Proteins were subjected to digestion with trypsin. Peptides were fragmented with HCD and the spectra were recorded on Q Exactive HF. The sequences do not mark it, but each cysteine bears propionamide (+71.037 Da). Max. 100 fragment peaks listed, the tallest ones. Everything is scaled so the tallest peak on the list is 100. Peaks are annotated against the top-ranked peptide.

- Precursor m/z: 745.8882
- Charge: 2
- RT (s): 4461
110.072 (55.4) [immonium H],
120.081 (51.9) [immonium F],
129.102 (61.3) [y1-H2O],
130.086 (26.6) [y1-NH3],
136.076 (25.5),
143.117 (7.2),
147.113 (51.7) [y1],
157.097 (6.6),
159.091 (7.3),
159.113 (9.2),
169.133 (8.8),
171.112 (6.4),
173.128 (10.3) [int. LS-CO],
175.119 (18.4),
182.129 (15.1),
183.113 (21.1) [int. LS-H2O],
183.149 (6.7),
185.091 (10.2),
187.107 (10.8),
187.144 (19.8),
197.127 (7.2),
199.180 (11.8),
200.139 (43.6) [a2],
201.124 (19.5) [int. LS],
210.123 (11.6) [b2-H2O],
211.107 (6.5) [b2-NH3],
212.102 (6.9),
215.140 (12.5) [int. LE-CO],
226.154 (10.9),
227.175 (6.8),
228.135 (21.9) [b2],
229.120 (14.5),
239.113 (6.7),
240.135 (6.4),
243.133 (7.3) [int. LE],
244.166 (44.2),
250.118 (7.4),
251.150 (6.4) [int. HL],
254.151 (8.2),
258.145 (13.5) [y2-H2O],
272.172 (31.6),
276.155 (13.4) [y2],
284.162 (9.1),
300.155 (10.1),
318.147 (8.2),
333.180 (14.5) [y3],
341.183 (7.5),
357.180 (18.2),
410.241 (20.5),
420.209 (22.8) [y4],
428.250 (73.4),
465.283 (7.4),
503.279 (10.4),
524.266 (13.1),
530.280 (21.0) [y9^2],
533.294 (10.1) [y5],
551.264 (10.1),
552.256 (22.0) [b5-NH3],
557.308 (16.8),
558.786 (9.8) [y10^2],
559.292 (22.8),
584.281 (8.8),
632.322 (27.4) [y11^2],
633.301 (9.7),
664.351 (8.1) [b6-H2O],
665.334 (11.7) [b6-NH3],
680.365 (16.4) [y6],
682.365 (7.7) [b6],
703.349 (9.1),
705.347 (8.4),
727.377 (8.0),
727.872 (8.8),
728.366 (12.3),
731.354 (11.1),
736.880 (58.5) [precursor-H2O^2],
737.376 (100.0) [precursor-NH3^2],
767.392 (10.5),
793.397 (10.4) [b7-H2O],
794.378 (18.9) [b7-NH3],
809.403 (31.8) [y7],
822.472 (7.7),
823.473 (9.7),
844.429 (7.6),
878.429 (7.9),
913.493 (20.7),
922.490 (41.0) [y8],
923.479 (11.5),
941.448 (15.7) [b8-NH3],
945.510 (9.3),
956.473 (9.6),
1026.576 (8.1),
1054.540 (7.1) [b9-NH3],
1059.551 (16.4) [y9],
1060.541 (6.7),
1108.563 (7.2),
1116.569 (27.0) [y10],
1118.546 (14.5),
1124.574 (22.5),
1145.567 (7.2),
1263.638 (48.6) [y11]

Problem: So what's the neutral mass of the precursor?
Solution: The neutral mass is 1489.762 Da, from (m/z − 1.00728) × 2.

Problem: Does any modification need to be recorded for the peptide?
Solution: No reportable modification.

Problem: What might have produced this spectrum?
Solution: {"QVFGHLEFLSGEK": "99%"}

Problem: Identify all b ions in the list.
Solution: b2 and b6.

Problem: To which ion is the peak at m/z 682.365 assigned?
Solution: The ion observed at m/z 682.365 is b6. It represents the first 6 residues (QVFGHL), charge 1+.

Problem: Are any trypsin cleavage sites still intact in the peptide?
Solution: No missed sites.